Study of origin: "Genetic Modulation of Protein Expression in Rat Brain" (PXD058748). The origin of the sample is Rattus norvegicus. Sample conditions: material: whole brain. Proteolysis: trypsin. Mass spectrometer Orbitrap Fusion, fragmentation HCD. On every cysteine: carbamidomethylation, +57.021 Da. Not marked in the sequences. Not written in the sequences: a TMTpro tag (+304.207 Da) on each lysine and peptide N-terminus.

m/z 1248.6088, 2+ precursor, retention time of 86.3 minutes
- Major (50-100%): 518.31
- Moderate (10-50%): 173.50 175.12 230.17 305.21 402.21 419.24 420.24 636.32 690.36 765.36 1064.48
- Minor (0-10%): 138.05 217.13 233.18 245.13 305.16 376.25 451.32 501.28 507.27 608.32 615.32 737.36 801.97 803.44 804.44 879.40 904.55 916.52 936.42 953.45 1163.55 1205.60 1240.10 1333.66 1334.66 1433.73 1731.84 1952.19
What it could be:
* DSEENGQVQCELLGDVPFR: high
Modifications: only the fixed ones | Elemental formula: C99[13C]7H167N27[15N]2O38S | Mass error: +4.3 ppm | Cleavages seen: 15 of 18 | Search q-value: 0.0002 | Order not shown by the fragments: C10-E11, G14-D15, P17-F18
Peak labels: 175.12 y(1), 419.24 y(3), 518.31 y(4), 690.36 y(6), 803.44 y(7), 916.52 y(8), 1205.60 y(10), 1333.66 y(11), 1731.84 y(15), 420.24 b(1), 507.27 b(2), 636.32 b(3), 765.36 b(4), 879.40 b(5), 936.42 b(6), 1064.48 b(7), 1163.55 b(8), 305.16 y(2)-NH3, 402.21 y(3)-NH3, 501.28 y(4)-NH3, 615.32 y(5)-H2O, 608.32 a(3), 737.36 a(4), 1240.10 precursor-NH3^2, 217.13 PF-CO internal, 245.13 PF internal, 305.21 whole tag